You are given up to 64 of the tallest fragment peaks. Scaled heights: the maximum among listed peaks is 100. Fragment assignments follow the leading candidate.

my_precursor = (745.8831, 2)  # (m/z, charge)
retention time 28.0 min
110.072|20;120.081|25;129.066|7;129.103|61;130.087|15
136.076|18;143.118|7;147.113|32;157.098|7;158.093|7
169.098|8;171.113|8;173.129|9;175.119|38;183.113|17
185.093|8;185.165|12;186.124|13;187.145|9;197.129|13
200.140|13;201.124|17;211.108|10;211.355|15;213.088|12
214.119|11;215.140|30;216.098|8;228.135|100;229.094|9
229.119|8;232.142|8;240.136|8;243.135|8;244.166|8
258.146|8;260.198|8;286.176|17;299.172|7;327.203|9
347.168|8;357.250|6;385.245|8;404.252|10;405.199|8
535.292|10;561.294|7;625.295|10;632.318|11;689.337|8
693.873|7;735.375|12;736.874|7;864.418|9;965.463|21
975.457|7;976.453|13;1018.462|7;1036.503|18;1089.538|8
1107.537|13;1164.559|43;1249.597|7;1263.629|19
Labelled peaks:
y1 147.113
y3 404.252
y4 535.292
y6 735.375
y7 864.418
y8 965.463
y9 1036.503
y10 1107.537
y11 1164.559
y12 1263.629
y12++ 632.318
y13++ 689.337
b2 228.135
b3 327.203
y1-H2O 129.103
y1-NH3 130.087
y2-H2O 258.146
y10-H2O 1089.538
b2-NH3 211.108
a2 200.140
prec-H2O++ 736.874
int GA 129.066
int VG 157.098
int NV-CO 186.124
int NV 214.119
int VGAA 299.172
Interpretation: INVGAATEAEMKEK (high, 99%)
Elemental formula: C62H107N17O23S
Calculated mass: 1489.7446 Da
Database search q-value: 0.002
Residues the ladder does not order: A9-E10, K12-E13

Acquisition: Groundwater filtered on 0.2 µm filters; phenol-chloroform protein extraction, SDS-PAGE, in-gel trypsin digestion; nanoLC-MS/MS on Q Exactive HF with TriVersa NanoMate chip coupling; search against metagenome-assembled genome proteins. Recorded for this sample: material: groundwater filter biomass (0.2 µm); setting: karstic carbonate rock aquifer groundwater; extract: phenol-chloroform protein extract, in-gel tryptic digest. The protein sample was treated with trypsin for digestion. For these measurements the instrument was Q Exactive HF and fragmentation was done by HCD.